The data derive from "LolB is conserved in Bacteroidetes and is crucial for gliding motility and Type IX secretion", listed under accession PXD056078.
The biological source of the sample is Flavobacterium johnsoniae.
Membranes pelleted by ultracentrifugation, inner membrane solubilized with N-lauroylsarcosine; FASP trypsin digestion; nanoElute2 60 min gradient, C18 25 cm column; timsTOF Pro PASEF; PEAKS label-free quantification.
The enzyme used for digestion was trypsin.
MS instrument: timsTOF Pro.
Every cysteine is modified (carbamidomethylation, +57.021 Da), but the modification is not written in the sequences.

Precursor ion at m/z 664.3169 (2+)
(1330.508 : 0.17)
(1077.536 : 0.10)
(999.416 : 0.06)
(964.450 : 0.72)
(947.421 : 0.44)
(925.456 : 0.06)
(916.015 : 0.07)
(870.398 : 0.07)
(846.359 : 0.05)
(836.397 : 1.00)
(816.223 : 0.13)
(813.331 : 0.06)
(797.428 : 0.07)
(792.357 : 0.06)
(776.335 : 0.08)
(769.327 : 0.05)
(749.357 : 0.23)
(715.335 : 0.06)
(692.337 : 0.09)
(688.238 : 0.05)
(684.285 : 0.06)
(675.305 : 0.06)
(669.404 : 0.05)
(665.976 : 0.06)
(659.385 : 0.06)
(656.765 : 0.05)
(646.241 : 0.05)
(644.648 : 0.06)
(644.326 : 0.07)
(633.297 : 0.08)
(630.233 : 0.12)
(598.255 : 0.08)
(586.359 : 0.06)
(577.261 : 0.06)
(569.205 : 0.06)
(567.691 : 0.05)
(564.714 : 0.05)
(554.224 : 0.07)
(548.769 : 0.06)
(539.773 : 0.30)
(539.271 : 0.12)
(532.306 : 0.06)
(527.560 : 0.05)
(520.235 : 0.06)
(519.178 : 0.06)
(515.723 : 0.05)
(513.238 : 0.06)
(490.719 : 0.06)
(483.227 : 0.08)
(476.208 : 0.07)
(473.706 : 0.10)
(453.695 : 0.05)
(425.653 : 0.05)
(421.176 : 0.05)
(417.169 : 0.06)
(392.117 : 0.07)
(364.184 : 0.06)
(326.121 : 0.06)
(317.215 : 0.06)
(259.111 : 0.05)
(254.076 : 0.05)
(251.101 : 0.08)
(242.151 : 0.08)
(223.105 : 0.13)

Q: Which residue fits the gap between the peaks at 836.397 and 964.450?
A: That is a gap of 128.053, so it matches glutamine (Q) (residue mass 128.059).

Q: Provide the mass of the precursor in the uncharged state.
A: Evaluating 2 × (m/z − 1.00728) gives 1326.619 Da.

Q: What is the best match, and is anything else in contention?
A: SYIQSGCQSGIK - secure

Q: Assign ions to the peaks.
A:
* 223.105 = a2
* 242.151 = int. IQ
* 251.101 = b2
* 317.215 = y3
* 364.184 = b3
* 532.306 = y5
* 539.271 = y10++
* 675.305 = y6-NH3
* 692.337 = y6
* 749.357 = y7
* 836.397 = y8
* 947.421 = y9-NH3
* 964.450 = y9
* 1077.536 = y10

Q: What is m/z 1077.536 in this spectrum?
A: What appears at m/z 1077.536 is y10, namely the last 10 residues (IQSGCQSGIK), charge 1+.

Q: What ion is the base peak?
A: The peak at m/z 836.397 is the ion y8, which here means the last 8 residues (SGCQSGIK), charge 1+.